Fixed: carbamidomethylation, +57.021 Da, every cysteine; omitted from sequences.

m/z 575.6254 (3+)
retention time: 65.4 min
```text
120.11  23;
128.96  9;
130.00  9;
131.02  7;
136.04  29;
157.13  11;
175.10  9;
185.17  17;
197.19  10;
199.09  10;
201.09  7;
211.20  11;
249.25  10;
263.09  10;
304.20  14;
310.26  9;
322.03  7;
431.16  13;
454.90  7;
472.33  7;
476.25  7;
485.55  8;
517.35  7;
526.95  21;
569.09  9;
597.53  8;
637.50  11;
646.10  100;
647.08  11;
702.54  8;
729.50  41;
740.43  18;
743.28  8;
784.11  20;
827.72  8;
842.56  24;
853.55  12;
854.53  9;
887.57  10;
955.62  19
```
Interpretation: ASYIPGLDRFEATER, probability 99%
Formula: C76H117N21O25
Precursor error: +0.8 ppm
Matched intensity: 45%
Source protein: Uncharacterized protein (TGME49_274120, S8GJQ7)
Measured neutral mass: 1723.854 Da
Marked peaks:
```text
120.11  23 (imm. F);
128.96  9 (none);
130.00  9 (none);
131.02  7 (none);
136.04  29 (imm. Y);
157.13  11 (y1-H2O);
175.10  9 (y1);
185.17  17 (none);
197.19  10 (none);
199.09  10 (none);
201.09  7 (none);
211.20  11 (none);
249.25  10 (none);
263.09  10 (none);
304.20  14 (y2);
310.26  9 (none);
322.03  7 (b3);
431.16  13 (y11+++);
454.90  7 (y7++);
472.33  7 (none);
476.25  7 (y4);
485.55  8 (none);
517.35  7 (none);
526.95  21 (none);
569.09  9 (y9++);
597.53  8 (y10++);
637.50  11 (none);
646.10  100 (y11++);
647.08  11 (none);
702.54  8 (none);
729.50  41 (none);
740.43  18 (none);
743.28  8 (none);
784.11  20 (y13++);
827.72  8 (y14++);
842.56  24 (none);
853.55  12 (none);
854.53  9 (none);
887.57  10 (none);
955.62  19 (none)
```

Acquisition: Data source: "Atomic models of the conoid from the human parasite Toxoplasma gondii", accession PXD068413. The biological source of the sample is Toxoplasma gondii. The enzyme used for digestion was trypsin. The data come from Orbitrap Eclipse. Fragments were measured at unit resolution, so match them within 0.5 m/z.